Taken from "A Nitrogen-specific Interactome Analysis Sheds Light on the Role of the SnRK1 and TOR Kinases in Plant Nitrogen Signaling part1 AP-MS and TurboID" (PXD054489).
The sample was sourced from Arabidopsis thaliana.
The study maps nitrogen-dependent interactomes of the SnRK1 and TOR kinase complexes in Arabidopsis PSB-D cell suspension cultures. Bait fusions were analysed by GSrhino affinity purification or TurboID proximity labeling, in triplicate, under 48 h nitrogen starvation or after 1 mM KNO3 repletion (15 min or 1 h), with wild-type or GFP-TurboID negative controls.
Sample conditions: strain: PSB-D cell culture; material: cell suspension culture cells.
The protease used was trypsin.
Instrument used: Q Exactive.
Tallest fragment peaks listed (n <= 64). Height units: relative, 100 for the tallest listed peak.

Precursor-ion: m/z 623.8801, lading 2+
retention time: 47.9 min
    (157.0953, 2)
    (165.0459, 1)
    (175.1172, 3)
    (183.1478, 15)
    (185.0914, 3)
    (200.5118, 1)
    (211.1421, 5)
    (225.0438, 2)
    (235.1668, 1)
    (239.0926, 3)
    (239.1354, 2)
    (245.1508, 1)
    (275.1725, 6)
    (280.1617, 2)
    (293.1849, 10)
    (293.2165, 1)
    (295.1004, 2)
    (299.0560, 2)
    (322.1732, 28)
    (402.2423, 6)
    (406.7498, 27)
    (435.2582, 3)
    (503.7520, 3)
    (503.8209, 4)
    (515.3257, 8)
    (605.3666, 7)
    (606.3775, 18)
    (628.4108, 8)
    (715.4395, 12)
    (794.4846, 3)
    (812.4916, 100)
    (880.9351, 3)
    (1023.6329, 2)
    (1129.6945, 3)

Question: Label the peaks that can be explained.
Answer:
int GV 157.0953
y_1 175.1172
int LP-28 183.1478
int PS 185.0914
int LP 211.1421
b_3 322.1732
y_4 402.2423
y_8^2 406.7498
b_4 435.2582
y_5 515.3257
y_6 628.4108
y_7 715.4395
y_8-18 794.4846
y_8 812.4916

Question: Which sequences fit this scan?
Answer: (pyro)-QLPLPSLLAGVR
Assignment confidence: 99%

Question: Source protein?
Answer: (thale cress) hypothetical protein (AT9943_LOCUS14487, A0A7G2EV87), residues 192 to 203 (not unique: other genes encoding it, 5).